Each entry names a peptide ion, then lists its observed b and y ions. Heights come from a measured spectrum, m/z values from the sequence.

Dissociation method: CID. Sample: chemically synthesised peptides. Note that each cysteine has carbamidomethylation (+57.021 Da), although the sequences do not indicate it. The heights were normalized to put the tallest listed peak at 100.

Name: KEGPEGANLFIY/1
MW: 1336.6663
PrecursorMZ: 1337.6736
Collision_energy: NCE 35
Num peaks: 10
541.262 7 b5
598.283 3 b6
669.320 10 b7
783.363 6 b8
896.447 21 b9
1023.515 5 y9
1043.516 33 b10
1080.536 13 y10
1156.600 100 b11
1209.579 3 y11

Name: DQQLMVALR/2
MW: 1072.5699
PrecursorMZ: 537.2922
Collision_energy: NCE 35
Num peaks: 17
175.119 12 y1
244.093 36 b2
288.203 27 y2
295.178 4 y5^2
359.240 77 y3
372.151 34 b3
415.749 9 y7^2
458.309 65 y4
479.779 6 y8^2
485.235 60 b4
589.349 100 y5
616.276 36 b5
702.433 73 y6
715.344 45 b6
786.381 23 b7
830.492 96 y7
899.466 22 b8

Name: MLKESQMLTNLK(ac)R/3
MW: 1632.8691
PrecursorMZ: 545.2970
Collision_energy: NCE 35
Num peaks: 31
175.119 5 y1
245.132 7 b2
286.679 3 y4^2
337.203 15 y5^2
345.224 25 y2
359.184 5 b6^2
373.227 10 b3
393.745 15 y6^2
424.704 20 b7^2
458.309 27 y3
459.266 14 y7^2
481.246 56 b8^2
502.269 5 b4
523.295 13 y8^2
531.770 36 b9^2
566.811 1 y9^2
572.352 48 y4
588.791 7 b10^2
589.301 14 b5
631.332 8 y10^2
645.333 19 b11^2
673.399 100 y5
695.380 21 y11^2
717.360 14 b6
730.386 22 b12^2
751.922 14 y12^2
786.483 15 y6
848.400 24 b7
917.524 4 y7
961.485 15 b8
1062.532 2 b9

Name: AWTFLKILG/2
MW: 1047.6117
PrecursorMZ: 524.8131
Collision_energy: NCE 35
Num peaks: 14
189.123 12 y2
258.124 30 b2
359.171 12 b3
396.255 2 y7^2
430.302 22 y4
487.297 90 b8^2
489.295 8 y8^2
506.240 43 b4
543.386 20 y5
619.324 15 b5
690.455 32 y6
747.419 12 b6
791.503 100 y7
860.503 60 b7

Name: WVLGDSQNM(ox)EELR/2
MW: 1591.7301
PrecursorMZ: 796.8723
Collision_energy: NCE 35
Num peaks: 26
286.155 13 b2
288.203 6 y2
399.239 7 b3
417.246 4 y3
456.261 2 b4
511.732 2 y8^2
546.288 8 y4
569.246 3 y9^2
571.287 8 b5
597.756 3 y10^2
654.298 100 y11^2
658.320 2 b6
693.324 7 y5
703.833 6 y12^2
786.378 4 b7
807.367 15 y6
900.421 2 b8
935.425 10 y7
1022.457 28 y8
1047.456 2 b9
1137.484 11 y9
1176.499 4 b10
1194.505 44 y10
1305.542 4 b11
1307.590 35 y11
1418.626 3 b12

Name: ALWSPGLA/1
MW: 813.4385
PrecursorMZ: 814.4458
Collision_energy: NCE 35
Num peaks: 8
260.160 1 y3
357.213 86 y4
444.245 31 y5
458.240 9 b4
555.293 5 b5
612.314 9 b6
630.325 13 y6
725.398 100 b7

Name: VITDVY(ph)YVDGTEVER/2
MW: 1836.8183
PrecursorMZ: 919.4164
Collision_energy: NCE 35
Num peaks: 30
304.162 7 y2
314.207 3 b3
403.230 13 y3
429.234 12 b4
452.722 2 y8^2
528.303 23 b5
532.273 23 y4
633.320 14 y5
655.769 4 y10^2
690.342 62 y6
705.303 11 y11^2
762.816 5 y12^2
771.332 28 b6
805.369 100 y7
813.340 39 y13^2
869.882 11 y14^2
904.437 35 y8
934.396 16 b7
1033.464 55 b8
1067.500 50 y9
1148.491 44 b9
1205.513 7 b10
1306.560 10 b11
1310.530 87 y10
1409.599 12 y11
1435.603 6 b12
1524.625 15 y12
1534.671 8 b13
1625.673 11 y13
1663.714 5 b14

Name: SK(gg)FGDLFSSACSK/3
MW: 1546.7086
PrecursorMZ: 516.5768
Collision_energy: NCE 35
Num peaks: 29
233.110 2 y4^2
234.145 3 y2
267.637 1 b4^2
276.626 2 y5^2
320.142 32 y6^2
325.151 1 b5^2
330.177 15 b2
381.693 17 b6^2
393.676 27 y7^2
394.175 21 y3
450.218 4 y8^2
455.227 100 b7^2
465.213 33 y4
477.246 6 b3
498.743 73 b8^2
507.732 31 y9^2
534.267 4 b4
536.242 2 y10^2
542.259 16 b9^2
552.245 37 y5
577.777 9 b10^2
609.777 13 y11^2
639.277 95 y6
649.294 23 b5
657.793 8 b11^2
701.309 6 b12^2
762.378 43 b6
786.345 11 y7
909.446 13 b7

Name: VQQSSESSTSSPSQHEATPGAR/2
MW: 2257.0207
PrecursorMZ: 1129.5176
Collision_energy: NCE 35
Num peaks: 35
356.193 2 b3
400.230 27 y4
501.278 11 y5
530.257 2 b5
572.315 31 y6
575.784 2 y11^2
619.300 3 y12^2
659.299 6 b6
701.358 15 y7
746.332 2 b7
756.856 2 y15^2
800.372 2 y16^2
838.417 40 y8
908.409 3 y18^2
934.411 6 b9
951.925 7 y19^2
966.475 8 y9
1015.954 9 y20^2
1021.443 3 b10
1053.507 5 y10
1108.475 8 b11
1150.560 100 y11
1237.592 51 y12
1324.624 33 y13
1420.619 5 b14
1425.672 17 y14
1512.704 19 y15
1557.678 6 b15
1599.736 33 y16
1686.720 19 b16
1728.778 6 y17
1757.757 12 b17
1815.810 5 y18
1858.805 13 b18
1902.842 3 y19

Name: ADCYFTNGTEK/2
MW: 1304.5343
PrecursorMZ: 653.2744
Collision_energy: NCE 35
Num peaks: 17
276.155 6 y2
347.102 25 b3
377.203 6 y3
434.225 18 y4
510.165 14 b4
548.267 25 y5
560.242 100 y9^2
617.756 7 y10^2
649.315 1 y6
758.281 9 b6
796.384 97 y7
872.324 5 b7
929.346 3 b8
959.447 52 y8
1030.393 2 b9
1119.478 8 y9
1159.436 4 b10

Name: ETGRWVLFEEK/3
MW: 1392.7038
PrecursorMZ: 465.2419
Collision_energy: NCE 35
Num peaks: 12
276.155 2 y2
276.637 11 y4^2
365.188 2 b6^2
382.713 4 y6^2
405.198 7 y3
421.730 1 b7^2
552.266 61 y4
553.803 17 y8^2
559.785 2 b9^2
582.314 11 y9^2
665.350 100 y5
764.419 1 y6

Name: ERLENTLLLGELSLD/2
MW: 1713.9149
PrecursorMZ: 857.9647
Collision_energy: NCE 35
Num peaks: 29
247.129 2 y2
286.151 2 b2
334.161 6 y3
399.235 3 b3
447.245 9 y4
485.272 1 b8^2
528.278 5 b4
570.325 2 b10^2
576.288 8 y5
633.309 44 y6
634.846 17 b11^2
642.321 7 b5
691.388 10 b12^2
734.904 35 b13^2
743.368 13 b6
746.393 43 y7
791.446 20 b14^2
793.443 4 y14^2
969.536 55 b8
972.561 5 y9
1073.609 3 y10
1082.620 100 b9
1139.642 11 b10
1187.652 2 y11
1268.684 27 b11
1316.694 2 y12
1381.769 25 b12
1429.778 2 y13
1468.801 5 b13